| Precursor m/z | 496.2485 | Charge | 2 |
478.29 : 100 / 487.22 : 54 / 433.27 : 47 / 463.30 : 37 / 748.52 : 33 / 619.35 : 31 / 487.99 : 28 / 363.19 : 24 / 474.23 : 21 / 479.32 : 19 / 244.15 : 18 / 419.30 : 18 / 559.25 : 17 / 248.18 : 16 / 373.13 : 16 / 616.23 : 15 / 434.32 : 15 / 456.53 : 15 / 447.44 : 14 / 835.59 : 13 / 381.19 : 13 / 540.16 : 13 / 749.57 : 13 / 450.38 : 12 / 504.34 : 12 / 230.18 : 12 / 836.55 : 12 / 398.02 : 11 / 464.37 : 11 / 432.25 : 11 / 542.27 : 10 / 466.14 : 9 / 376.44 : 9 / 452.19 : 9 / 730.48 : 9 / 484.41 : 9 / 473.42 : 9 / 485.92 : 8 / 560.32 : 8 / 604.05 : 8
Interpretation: NEEDAGK(tmt)
Certainty: 0.98
Other contenders: none
Chemical formula: C37[13C]4H67N10[15N]O17; Bond coverage: 5 of 6; Protein: Heterogeneous nuclear ribonucleoprotein A/B (Hnrnpab, Q99020); Observed mass: 990.482 Da
Assigned peaks:
478.29 : 100 n/a / 487.22 : 54 parent-H2O 2+ / 433.27 : 47 y2 / 463.30 : 37 n/a / 748.52 : 33 y5 / 619.35 : 31 y4 / 487.99 : 28 n/a / 363.19 : 24 n/a / 474.23 : 21 n/a / 479.32 : 19 n/a / 244.15 : 18 b2 / 419.30 : 18 n/a / 559.25 : 17 b5 / 248.18 : 16 n/a / 373.13 : 16 b3 / 616.23 : 15 b6 / 434.32 : 15 y2 isotope / 456.53 : 15 n/a / 447.44 : 14 n/a / 835.59 : 13 n/a / 381.19 : 13 n/a / 540.16 : 13 n/a / 749.57 : 13 y5 isotope / 450.38 : 12 n/a / 504.34 : 12 y3 / 230.18 : 12 n/a / 836.55 : 12 n/a / 398.02 : 11 n/a / 464.37 : 11 n/a / 432.25 : 11 n/a / 542.27 : 10 b5-NH3 / 466.14 : 9 n/a / 376.44 : 9 n/a / 452.19 : 9 n/a / 730.48 : 9 n/a / 484.41 : 9 n/a / 473.42 : 9 n/a / 485.92 : 8 n/a / 560.32 : 8 b5 isotope / 604.05 : 8 n/a

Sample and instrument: Taxon: Mus musculus. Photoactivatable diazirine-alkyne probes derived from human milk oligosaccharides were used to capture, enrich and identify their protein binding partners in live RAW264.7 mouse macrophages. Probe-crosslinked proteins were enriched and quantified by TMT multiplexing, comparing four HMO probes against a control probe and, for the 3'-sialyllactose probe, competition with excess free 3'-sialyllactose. Conditions of this sample: strain: RAW 264.7; material: macrophage cells; extract: streptavidin enrichment of probe-crosslinked proteins. Proteolysis: trypsin. Precursors were fragmented using CID. Expect fragment mass errors of up to 0.5 m/z.